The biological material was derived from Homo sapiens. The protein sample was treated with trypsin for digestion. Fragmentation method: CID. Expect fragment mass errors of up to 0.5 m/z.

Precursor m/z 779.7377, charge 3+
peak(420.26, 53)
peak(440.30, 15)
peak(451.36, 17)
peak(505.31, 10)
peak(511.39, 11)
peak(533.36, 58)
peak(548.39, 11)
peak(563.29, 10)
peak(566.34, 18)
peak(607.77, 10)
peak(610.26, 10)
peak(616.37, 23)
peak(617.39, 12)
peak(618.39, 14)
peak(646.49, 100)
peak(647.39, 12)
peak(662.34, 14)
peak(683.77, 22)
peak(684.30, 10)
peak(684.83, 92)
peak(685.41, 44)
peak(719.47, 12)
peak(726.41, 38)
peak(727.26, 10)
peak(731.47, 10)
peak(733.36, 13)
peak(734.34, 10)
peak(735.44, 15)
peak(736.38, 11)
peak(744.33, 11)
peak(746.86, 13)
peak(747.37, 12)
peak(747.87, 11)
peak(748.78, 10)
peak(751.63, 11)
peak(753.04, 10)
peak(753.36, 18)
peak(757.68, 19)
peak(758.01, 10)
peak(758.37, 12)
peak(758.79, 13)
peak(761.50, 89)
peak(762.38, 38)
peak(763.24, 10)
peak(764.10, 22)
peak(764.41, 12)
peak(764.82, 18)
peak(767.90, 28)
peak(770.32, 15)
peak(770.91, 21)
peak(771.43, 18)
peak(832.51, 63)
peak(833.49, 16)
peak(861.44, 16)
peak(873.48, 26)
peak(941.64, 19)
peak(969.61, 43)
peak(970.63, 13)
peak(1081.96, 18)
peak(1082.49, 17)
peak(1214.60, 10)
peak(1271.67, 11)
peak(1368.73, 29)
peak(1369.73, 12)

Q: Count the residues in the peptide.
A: 18 residues in total.

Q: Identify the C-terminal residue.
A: The residue is arginine (R).

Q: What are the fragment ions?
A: 616.37 y5, 731.47 y6 +D, 1214.60 y10, 607.77 y10++, 1271.67 y11 +G, 1368.73 y12 +P, 684.83 y12++, 753.36 y13++ +H, 563.29 b2 +(+304.21)-EE, 662.34 b3 +V, 761.50 b4 +V, 832.51 b5 +A, 969.61 b6 +H, 861.44 b13++, 511.39 y4-H2O, 617.39 y5 isotope, 762.38 b4 isotope, 833.49 b5 isotope, 970.63 b6 isotope, 1369.73 y12 isotope

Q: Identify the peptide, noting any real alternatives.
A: (+304.21)-EEVVAHPGPEEQDSLLQR - 99%

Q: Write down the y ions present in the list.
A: y5, y6, y10, y11, y12 and y13.

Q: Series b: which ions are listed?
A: b2, b3, b4, b5, b6 and b13.